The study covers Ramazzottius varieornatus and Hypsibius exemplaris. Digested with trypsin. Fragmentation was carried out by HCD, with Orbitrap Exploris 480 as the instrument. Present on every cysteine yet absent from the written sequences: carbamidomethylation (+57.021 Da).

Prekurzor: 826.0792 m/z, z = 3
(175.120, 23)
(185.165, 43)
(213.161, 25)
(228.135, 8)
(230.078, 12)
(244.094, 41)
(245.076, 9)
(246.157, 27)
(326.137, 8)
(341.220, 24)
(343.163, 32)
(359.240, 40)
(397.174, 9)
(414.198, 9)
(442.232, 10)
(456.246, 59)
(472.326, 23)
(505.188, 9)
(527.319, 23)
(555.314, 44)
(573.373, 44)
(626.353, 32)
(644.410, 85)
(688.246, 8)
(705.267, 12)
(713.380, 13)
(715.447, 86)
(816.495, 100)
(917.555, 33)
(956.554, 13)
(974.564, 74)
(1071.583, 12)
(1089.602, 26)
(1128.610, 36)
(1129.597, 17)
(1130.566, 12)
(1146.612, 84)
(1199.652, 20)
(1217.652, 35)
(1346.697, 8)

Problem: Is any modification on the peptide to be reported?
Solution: No reportable modification.

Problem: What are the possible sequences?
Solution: LVQDVASSTNDEAGDGTTAATILAR, probability 0.99

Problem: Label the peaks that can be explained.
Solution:
| m/z | ion |
|---|---|
| 175.12 | y1 |
| 185.17 | a2 |
| 213.16 | b2 |
| 228.14 | VQ internal |
| 230.08 | ND internal |
| 244.09 | QD internal |
| 245.08 | DE internal |
| 246.16 | y2 |
| 341.22 | b3 |
| 343.16 | VQD internal |
| 359.24 | y3 |
| 414.20 | QDVA internal |
| 442.23 | VQDV internal |
| 456.25 | b4 |
| 472.33 | y4 |
| 527.32 | a5 |
| 555.31 | b5 |
| 573.37 | y5 |
| 626.35 | b6 |
| 644.41 | y6 |
| 713.38 | b7 |
| 715.45 | y7 |
| 816.50 | y8 |
| 956.55 | y10-H2O |
| 974.56 | y10 |
| 1071.58 | y11-H2O |
| 1089.60 | y11 |
| 1128.61 | y12-H2O |
| 1129.60 | y12-NH3 |
| 1146.61 | y12 |
| 1199.65 | y13-H2O |
| 1217.65 | y13 |
| 1346.70 | y14 |

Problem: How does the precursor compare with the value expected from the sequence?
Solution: From the calculated m/z, 826.0769, an error of +2.8 ppm follows.

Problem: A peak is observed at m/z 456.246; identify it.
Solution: The ion at m/z 456.246 is b4, corresponding to the first 4 residues (LVQD), charge 1+.